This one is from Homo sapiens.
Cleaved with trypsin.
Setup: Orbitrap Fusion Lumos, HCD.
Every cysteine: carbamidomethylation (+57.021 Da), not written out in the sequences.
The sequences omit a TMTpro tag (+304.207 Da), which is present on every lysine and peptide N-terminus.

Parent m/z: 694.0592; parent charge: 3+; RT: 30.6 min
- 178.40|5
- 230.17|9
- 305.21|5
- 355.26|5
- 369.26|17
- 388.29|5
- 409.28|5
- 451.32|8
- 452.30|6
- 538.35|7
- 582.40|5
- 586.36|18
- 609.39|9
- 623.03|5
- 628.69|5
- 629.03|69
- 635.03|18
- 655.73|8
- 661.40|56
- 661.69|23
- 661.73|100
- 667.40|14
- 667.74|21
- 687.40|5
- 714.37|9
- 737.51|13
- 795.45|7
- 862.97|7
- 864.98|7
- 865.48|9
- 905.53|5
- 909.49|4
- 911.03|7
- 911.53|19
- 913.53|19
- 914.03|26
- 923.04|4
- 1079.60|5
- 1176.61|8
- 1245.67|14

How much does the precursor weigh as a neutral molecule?
Subtract 1.00728 from the m/z and multiply the result by 3: 2079.156 Da.

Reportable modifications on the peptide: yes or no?
Yes, it is modified: phosphorylation on S3.

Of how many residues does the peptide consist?
Length: 11 residues.

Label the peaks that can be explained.
661.73 = p-H3PO4^3 M+1, 661.40 = p-H3PO4^3, 369.26 = b1^2, 1245.67 = y10-H3PO4, 737.51 = b1, 609.39 = y3, 451.32 = y1, 538.35 = y2, 795.45 = y5, 452.30 = b3-H3PO4^2, 1079.60 = y8, 305.21 = tag ion, 687.40 = b8-H3PO4^2, 909.49 = y6

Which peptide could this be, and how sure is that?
{"KPS(ph)GLNGEASK": "99%"}